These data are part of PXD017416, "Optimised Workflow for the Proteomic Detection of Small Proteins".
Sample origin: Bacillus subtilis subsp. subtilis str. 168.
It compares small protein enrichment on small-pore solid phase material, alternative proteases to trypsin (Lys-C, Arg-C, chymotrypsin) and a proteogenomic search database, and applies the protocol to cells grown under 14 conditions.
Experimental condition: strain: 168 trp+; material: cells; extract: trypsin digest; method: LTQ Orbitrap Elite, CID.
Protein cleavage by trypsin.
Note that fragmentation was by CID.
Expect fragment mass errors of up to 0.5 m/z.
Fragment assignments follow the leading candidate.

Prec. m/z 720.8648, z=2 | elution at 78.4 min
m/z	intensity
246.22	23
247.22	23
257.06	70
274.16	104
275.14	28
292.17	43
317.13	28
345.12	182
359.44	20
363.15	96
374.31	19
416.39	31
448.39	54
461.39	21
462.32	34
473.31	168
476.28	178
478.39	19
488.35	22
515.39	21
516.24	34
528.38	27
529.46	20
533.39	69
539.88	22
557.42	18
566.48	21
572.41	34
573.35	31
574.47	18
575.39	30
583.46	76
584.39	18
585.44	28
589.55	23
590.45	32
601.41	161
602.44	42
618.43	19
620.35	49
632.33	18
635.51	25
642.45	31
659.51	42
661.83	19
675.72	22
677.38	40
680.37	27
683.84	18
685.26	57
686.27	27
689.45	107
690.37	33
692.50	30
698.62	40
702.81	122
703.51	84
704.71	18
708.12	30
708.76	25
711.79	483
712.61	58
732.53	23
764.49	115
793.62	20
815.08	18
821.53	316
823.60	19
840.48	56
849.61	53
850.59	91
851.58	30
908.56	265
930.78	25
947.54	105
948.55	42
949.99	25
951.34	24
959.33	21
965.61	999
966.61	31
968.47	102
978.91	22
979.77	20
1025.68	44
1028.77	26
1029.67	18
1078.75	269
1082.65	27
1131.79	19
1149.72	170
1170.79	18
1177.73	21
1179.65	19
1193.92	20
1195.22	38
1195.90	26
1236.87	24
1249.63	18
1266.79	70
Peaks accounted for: y2 +AR (246.22); y3 +L (359.44); y4 +G (416.39); y5 +G (473.31); y6 +Q (601.41); y7 +Y (764.49); y8 +G (821.53); y9 +S (908.56); y10 +G (965.61); y11 +I (1078.75); y11^2+ (539.88); y12 +A (1149.72); y12^2+ (575.39); b2 +(cam)-FS (292.17); b3 +A (363.15); b4 +I (476.28); b5 +G (533.39); b6 +S (620.35); b7 +G (677.38); b8 +Y (840.48); b9 +Q (968.47); b10 +G (1025.68); b11 +G (1082.65); b13 +LA (1266.79); y6-H2O (583.46); y10-H2O (947.54); b2-H2O (274.16); b3-H2O (345.12); b5-H2O (515.39); b7-H2O (659.51); b12-H2O (1177.73); a4 (448.39); precursor-H2O^2+ (711.79); y10 13C (966.61)
Likeliest peptide: (cam)-FSAIGSGYQGGLAR
Assignment confidence: medium, 80%
Other contenders: none in contention
Measured neutral mass: 1439.715 Da